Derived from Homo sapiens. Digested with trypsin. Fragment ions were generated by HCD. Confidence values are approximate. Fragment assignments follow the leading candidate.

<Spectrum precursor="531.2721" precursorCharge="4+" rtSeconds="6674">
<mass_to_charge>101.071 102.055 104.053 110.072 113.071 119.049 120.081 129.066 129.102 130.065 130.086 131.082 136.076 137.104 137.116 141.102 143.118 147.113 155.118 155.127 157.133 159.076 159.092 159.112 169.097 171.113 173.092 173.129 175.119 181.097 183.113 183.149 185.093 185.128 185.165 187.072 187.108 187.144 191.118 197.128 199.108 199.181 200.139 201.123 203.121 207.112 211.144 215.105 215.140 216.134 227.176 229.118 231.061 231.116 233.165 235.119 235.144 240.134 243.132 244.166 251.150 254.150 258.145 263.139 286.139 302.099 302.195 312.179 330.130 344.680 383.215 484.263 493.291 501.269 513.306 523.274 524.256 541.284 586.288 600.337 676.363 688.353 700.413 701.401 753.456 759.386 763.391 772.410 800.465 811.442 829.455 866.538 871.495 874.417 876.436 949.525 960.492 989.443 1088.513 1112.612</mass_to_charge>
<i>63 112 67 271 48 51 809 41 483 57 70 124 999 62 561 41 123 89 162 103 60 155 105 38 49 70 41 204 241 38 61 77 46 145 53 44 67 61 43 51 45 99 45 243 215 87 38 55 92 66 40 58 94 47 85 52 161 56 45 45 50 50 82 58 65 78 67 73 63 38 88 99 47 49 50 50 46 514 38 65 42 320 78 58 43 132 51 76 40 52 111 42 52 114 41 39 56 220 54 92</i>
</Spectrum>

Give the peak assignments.
175.119  y1 +R
312.179  y2 +H
383.215  y3 +A
484.263  y4 +T
541.284  y5 +G
688.353  y6 +F
344.680  y6^2
759.386  y7 +A
874.417  y8 +D
989.443  y9 +N(deam)
1088.513  y10 +V
159.076  b2 +AS
871.495  b9
523.274  y5-H2O
524.256  y5-NH3
254.150  b3-H2O
235.144  b5-H2O^2
131.082  a2
244.166  a3
143.118  internal LG-CO
171.113  internal LG
173.092  internal TA
173.129  internal SL-CO
183.113  internal SL-H2O
187.072  internal DA
187.108  internal DV-CO
201.123  internal SL
215.105  internal DV
216.134  internal SK
231.061  internal N(deam)D
263.139  internal VY
286.139  internal LGD
302.099  internal N(deam)DA
330.130  internal VN(deam)D
110.072  imm. H
120.081  imm. F
136.076  imm. Y

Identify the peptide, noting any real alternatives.
ASLSKLGDVYVN(deam)DAFGTAHR
Certainty: 99%

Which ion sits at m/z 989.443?
m/z 989.443 is assigned as y9, that is, the last 9 residues (NDAFGTAHR), charge 1+.

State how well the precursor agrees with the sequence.
Against the calculated m/z of 531.2695, the error is +4.8 ppm.

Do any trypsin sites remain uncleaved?
The number of missed sites is 1: after K5.

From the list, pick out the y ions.
y1, y2, y3, y4, y5, y6, y7, y8, y9 and y10.